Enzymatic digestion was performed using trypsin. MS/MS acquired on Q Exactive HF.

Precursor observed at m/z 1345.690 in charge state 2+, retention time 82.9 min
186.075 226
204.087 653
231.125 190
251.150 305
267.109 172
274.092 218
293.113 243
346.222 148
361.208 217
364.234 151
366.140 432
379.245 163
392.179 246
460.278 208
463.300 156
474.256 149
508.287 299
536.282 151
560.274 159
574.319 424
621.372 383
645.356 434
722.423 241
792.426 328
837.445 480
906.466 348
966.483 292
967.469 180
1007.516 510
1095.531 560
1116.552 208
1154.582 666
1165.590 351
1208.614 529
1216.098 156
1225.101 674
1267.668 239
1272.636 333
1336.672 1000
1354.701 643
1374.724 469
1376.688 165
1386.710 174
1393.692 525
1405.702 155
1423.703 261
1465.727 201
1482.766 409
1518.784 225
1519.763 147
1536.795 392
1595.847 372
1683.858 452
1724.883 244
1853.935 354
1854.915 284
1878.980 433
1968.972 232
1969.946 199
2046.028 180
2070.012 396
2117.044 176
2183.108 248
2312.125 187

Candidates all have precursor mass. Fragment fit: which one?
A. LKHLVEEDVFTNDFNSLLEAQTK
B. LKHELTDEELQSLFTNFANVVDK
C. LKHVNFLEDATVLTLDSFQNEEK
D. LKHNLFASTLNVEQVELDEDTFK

Option B.

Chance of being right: 99%
Peak assignments:
internal-HE 267.109
y3 361.208
b3 379.245
y4 460.278
b4 508.287
y5 574.319
b5 621.372
y6 645.356
b6 722.423
y7 792.426
b7 837.445
y8 906.466
b8 966.483
y9 1007.516
b9 1095.531
y10 1154.582
b20++ 1165.590
b10 1208.614
y21-H2O++ 1216.098
y21++ 1225.101
y11 1267.668
b22++ 1272.636
b11 1336.672
y12 1354.701
b12-H2O 1405.702
b12 1423.703
y13-NH3 1465.727
y13 1482.766
b13-H2O 1518.784
b13-NH3 1519.763
b13 1536.795
y14 1595.847
b14 1683.858
y15 1724.883
y16 1853.935
y17 1968.972
b17 2046.028
y18 2070.012
b18 2117.044
y19 2183.108
y20 2312.125